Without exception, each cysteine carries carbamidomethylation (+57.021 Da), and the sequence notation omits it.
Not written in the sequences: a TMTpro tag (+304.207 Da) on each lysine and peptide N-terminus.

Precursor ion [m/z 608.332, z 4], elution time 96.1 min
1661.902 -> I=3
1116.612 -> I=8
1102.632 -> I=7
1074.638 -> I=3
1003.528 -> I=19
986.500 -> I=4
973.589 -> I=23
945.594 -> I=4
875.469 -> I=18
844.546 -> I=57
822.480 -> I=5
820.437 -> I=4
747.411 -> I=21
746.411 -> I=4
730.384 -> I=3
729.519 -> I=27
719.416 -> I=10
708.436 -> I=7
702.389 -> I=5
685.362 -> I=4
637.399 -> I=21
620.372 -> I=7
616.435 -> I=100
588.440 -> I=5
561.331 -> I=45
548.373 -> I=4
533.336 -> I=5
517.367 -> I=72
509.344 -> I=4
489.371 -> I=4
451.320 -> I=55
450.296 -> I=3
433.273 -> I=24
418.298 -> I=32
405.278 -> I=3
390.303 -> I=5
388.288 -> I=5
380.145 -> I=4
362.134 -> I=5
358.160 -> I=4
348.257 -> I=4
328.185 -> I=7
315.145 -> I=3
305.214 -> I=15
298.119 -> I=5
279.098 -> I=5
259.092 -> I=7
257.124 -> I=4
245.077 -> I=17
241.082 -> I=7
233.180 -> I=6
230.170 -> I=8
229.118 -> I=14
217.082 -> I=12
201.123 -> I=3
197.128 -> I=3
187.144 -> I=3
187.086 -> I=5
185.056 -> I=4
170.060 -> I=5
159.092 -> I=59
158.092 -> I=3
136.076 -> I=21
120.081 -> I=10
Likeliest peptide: QQWQQLYDTLNAWK
Confidence: 99%
Modifications: only the fixed ones; Chemical formula: C100[13C]14H170N24[15N]4O30; Monoisotopic mass: 2429.2989 Da; Intensity explained: 41%; From protein: Eukaryotic translation initiation factor 3 subunit M (Eif3m, A6HNV6); Location: 345-358; Organism: Rattus norvegicus; Order not fixed by the main ion series: Y7-L10
Ion assignments:
136.076 → immonium Y
159.092 → immonium W
305.214 → whole tag
362.134 → YDT-H2O internal
380.145 → YDT internal
405.278 → a1
433.273 → b1
451.320 → y1
533.336 → a2
561.331 → b2
620.372 → y2-NH3
637.399 → y2
708.436 → y3
719.416 → a3
730.384 → b3-NH3
747.411 → b3
822.480 → y4
875.469 → b4
986.500 → b5-NH3
1003.528 → b5
1116.612 → b6

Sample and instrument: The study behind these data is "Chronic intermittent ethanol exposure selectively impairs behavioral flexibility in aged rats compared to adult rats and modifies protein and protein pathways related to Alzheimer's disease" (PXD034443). The sample derives from Rattus norvegicus. Recorded for this sample: material: hippocampus; time: aged (70 weeks old at start); tmt mix: ethanol gavage and water gavage rats; fraction: 18. The digesting enzyme was trypsin. Spectra from Q Exactive HF.